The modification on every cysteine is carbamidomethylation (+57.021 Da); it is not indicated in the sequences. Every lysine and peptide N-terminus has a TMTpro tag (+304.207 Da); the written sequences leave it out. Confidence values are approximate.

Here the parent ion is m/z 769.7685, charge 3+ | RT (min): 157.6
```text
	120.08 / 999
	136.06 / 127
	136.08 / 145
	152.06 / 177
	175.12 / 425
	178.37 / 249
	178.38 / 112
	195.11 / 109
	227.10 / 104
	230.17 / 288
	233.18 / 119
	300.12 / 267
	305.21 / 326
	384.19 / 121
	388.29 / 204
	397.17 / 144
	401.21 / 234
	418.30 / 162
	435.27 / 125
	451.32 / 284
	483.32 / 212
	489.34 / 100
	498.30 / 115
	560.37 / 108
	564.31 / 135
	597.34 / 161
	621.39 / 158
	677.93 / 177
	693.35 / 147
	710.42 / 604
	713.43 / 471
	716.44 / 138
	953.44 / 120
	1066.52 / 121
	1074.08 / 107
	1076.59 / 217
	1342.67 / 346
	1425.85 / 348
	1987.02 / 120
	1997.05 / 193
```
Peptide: IKDYLLMEEEFIR
Probability: 99%
PTMs: only the fixed ones
Formula: C94[13C]14H173N19[15N]4O29S
Monoisotopic mass: 2306.2841 Da
Mass error: -0.2 ppm
Intensity explained: 41%
Protein match: 26S proteasome regulatory subunit 4 (Psmc1, P62192)
Residues: 68-80
Observed mass: 2306.284 Da
Ion assignments:
```text
	120.08 / 999 Imm-F
	136.06 / 127 n/a
	136.08 / 145 Imm-Y
	152.06 / 177 n/a
	175.12 / 425 y1
	178.37 / 249 n/a
	178.38 / 112 n/a
	195.11 / 109 n/a
	227.10 / 104 n/a
	230.17 / 288 n/a
	233.18 / 119 n/a
	300.12 / 267 n/a
	305.21 / 326 tag ion
	384.19 / 121 n/a
	388.29 / 204 n/a
	397.17 / 144 n/a
	401.21 / 234 n/a
	418.30 / 162 b1
	435.27 / 125 y3
	451.32 / 284 n/a
	483.32 / 212 b3^2
	489.34 / 100 n/a
	498.30 / 115 n/a
	560.37 / 108 n/a
	564.31 / 135 y4
	597.34 / 161 n/a
	621.39 / 158 b5^2
	677.93 / 177 b6^2
	693.35 / 147 y5
	710.42 / 604 n/a
	713.43 / 471 n/a
	716.44 / 138 n/a
	953.44 / 120 y7
	1066.52 / 121 y8
	1074.08 / 107 n/a
	1076.59 / 217 n/a
	1342.67 / 346 y10
	1425.85 / 348 n/a
	1987.02 / 120 n/a
	1997.05 / 193 n/a
```

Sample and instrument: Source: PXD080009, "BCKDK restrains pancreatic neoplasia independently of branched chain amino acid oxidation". The sample was obtained from Mus musculus. The sample: material: pancreas tissue; extract: phosphopeptide enrichment (Fe-NTA). Enzyme: trypsin. Setup: Orbitrap Fusion Lumos, HCD.